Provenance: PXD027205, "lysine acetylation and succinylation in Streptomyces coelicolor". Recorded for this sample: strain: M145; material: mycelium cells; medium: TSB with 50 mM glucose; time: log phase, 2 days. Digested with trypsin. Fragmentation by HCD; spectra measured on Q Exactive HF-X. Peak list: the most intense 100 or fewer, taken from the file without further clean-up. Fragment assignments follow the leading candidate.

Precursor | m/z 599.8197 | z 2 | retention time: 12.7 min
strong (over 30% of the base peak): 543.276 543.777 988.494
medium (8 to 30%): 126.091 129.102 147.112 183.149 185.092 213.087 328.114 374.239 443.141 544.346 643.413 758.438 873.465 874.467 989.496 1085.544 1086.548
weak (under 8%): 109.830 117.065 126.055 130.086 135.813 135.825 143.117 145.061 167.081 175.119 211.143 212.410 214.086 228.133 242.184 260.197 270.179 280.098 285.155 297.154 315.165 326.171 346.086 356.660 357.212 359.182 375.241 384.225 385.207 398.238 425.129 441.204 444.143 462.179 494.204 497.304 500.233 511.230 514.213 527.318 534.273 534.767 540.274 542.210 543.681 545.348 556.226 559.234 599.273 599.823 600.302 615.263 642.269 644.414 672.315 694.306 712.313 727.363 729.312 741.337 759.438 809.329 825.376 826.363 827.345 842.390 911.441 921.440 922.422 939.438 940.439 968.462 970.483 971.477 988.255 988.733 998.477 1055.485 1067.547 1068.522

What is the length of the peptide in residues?
A total of 10 residues.

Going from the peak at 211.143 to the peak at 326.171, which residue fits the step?
Observed difference: 115.028. Matching residue: aspartate (D). Residue mass: 115.027.

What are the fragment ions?
147.112 y1, 260.197 y2, 374.239 y3, 544.346 y4, 643.413 y5, 758.438 y6, 873.465 y7, 988.494 y8, 1085.544 y9, 543.276 y9^2+, 211.143 b2, 326.171 b3, 556.226 b5, 939.438 b8, 129.102 y1-18, 130.086 y1-17, 242.184 y2-18, 357.212 y3-17, 527.318 y4-17, 970.483 y8-18, 1068.522 y9-17, 534.273 y9-18^2+, 534.767 y9-17^2+, 922.422 b8-17, 183.149 a2, 911.441 a8, 185.092 int(PD-28), 213.087 int(PD), 228.133 int(NL), 270.179 int(VK[Acetyl]), 285.155 int(K[Acetyl]N), 328.114 int(PDD), 346.086 int(DDD), 384.225 int(VK[Acetyl]N), 385.207 int(DVK[Acetyl]), 398.238 int(K[Acetyl]NL), 443.141 int(PDDD), 497.304 int(VK[Acetyl]NL), 500.233 int(DDVK[Acetyl]), 542.210 int(PDDDV), 712.313 int(PDDDVK[Acetyl]), 126.091 imm K(ac)-17, 143.117 imm K(ac), 375.241 y3 M+1, 444.143 int(PDDD) M+1, 543.777 y9^2+ M+1, 545.348 y4 M+1, 644.414 y5 M+1, 759.438 y6 M+1, 874.467 y7 M+1, 940.439 b8 M+1, 989.496 y8 M+1, 1086.548 y9 M+1

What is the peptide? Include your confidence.
IPDDDVK[Acetyl]NLK (confidence 0.99)

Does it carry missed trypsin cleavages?
No, none.